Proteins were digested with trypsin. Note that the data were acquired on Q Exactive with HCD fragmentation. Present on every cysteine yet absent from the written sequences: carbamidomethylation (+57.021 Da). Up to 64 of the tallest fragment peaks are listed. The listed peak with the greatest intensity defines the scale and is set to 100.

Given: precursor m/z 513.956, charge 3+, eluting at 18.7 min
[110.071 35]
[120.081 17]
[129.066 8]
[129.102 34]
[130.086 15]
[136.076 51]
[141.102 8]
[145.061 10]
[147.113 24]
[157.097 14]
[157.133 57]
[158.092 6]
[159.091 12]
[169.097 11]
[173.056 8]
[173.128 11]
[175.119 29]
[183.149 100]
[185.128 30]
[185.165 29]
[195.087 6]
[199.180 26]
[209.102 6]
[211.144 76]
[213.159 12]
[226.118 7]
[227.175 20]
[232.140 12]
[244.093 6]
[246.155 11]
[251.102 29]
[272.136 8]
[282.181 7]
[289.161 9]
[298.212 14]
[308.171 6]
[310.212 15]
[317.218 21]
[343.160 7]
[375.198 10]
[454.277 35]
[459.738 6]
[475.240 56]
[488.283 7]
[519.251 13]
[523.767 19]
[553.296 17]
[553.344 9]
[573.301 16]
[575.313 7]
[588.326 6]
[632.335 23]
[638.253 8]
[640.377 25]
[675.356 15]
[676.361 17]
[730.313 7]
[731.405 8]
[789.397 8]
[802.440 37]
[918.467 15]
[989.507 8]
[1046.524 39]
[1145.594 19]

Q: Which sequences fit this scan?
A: IAPLVGADYSVHGIK (very strong, 99%)

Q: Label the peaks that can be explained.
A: 157.13: a2; 136.08: imm. Y; 1046.52: y10; 110.07: imm. H; 454.28: y4; 129.10: y1-18; 185.13: b2; 640.38: y6; 147.11: y1; 317.22: y3; 1145.59: y11; 523.77: y10^2; 553.30: int. PLVGAD; 573.30: y11^2; 918.47: y8; 130.09: y1-17; 310.21: int. PLV; 553.34: y5; 989.51: y9; 343.16: int. VGAD; 282.18: b3; 459.74: y8^2; 244.09: int. GAD; 308.17: int. HGI

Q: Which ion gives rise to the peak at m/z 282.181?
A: m/z 282.181 = b3; the first 3 residues (IAP), charge 1+.

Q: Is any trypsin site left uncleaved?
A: There are none.

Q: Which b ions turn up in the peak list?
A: b2 and b3.